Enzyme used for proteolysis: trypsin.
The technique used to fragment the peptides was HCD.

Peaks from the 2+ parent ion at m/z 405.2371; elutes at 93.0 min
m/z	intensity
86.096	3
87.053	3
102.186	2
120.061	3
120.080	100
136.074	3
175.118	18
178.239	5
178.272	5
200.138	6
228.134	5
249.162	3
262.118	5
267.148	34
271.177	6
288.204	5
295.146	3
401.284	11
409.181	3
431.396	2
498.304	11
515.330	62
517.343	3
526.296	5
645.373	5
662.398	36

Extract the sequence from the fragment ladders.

Precursor (2+) at m/z 405.2371: neutral mass 808.460 Da.

The y series is read from the C-terminus and starts from water plus a proton (19.018):
y2 288.204: +269.186 = a mass that would fit L/I + R
y3 401.284: +113.080 = L/I
y ion 515.330: +114.046 = a mass that would fit N, or G + G
y ion 662.398: +147.068 = F
The gap from the last y ion to the whole peptide (MH+) is 147.07, which corresponds to F

b series, reading in from the N-terminus, initial value a proton (1.007):
b2 295.146: +294.139 = a mass that would fit F + F
b ion 409.181: +114.035 = a mass that would fit N, or G + G
From the final b ion to the whole peptide (MH+ minus water): 382.28 = residues not identified by this step

From these steps alone: FF[gap 114.035]L[gap 269.186]. L stands for leucine or isoleucine, which have the same mass.

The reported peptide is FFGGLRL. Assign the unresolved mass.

Gap 114.035 -> GG (114.043)
Gap 269.186 -> RL (269.185)
Total: 808.460 Da calculated, 808.460 Da from the precursor.

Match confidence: 90%
Assigned peaks: imm(F) 120.080 | y5 515.330 | y6 662.398 | a2 267.148 | y3 401.284 | y5-NH3 498.304 | y2-NH3 271.177 | y2 288.204 | int(FGG) 262.118 | int(GGL) 228.134 | y6-NH3 645.373 | imm(L/I) 86.096 | b4 409.181 | b2 295.146